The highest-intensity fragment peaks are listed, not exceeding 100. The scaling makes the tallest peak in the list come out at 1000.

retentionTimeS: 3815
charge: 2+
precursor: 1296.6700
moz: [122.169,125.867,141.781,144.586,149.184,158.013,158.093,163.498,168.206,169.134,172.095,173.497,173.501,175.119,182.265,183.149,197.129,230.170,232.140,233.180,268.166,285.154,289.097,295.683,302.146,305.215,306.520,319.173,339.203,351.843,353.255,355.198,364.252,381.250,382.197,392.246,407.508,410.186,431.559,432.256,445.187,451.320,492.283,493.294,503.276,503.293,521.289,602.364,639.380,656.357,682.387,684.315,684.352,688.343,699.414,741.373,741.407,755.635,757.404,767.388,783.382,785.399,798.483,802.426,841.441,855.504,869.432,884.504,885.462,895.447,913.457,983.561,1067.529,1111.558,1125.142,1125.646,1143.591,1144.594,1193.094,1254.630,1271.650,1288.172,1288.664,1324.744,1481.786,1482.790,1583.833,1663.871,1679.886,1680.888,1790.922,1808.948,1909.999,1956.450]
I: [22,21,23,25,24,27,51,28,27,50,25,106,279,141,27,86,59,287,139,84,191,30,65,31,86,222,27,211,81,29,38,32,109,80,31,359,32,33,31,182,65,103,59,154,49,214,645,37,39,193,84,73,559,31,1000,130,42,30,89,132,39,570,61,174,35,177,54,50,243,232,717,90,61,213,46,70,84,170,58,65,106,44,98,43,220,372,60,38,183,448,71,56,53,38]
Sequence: [+304.2071]-SEYTQPTPIQC[+57.0215]QGVPVALSGR 99%
Modifications: a TMTpro tag on the N-terminus and carbamidomethylation on C11
Formula: C106[13C]7H183N29[15N]2O36S
Calculated mass: 2591.3338 Da
Precursor error: -3.2 ppm
Cleavages seen: 18 of 20
Taxon: Rattus norvegicus
Measured neutral mass: 2591.325 Da
Stretches of unproven order: P6-T7, P8-I9
Annotation:
175.119: y1
232.140: y2
319.173: y3
432.256: y4
503.293: y5
602.364: y6
699.414: y7
798.483: y8
855.504: y9
983.561: y10
492.283: y10++
1143.591: y11
1271.650: y12
1481.786: y14
1679.886: y16
392.246: b1
521.289: b2
684.352: b3
785.399: b4
913.457: b5
1111.558: b7
158.093: y1-NH3
302.146: y3-NH3
682.387: y7-NH3
1254.630: y12-NH3
1790.922: y17-NH3
503.276: b2-H2O
767.388: b4-H2O
895.447: b5-H2O
364.252: a1
493.294: a2
656.357: a3
757.404: a4
885.462: a5
1288.172: precursor-NH3++
169.134: VP-CO internal
197.129: VP internal
268.166: PVA internal
285.154: QGV internal
289.097: QC[+57.0215] internal
339.203: PIQ internal
381.250: PVAL internal
445.187: C[+57.0215]QGV internal
684.315: PIQC[+57.0215]QG internal
305.215: tag ion
1288.664: precursor-NH3++ iso1
1482.790: y14 iso1

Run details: Species sampled: Rattus norvegicus. Sample conditions: material: whole brain. The peptides result from digestion with trypsin. The peptide ions were fragmented by HCD; the mass spectrometer was Orbitrap Fusion.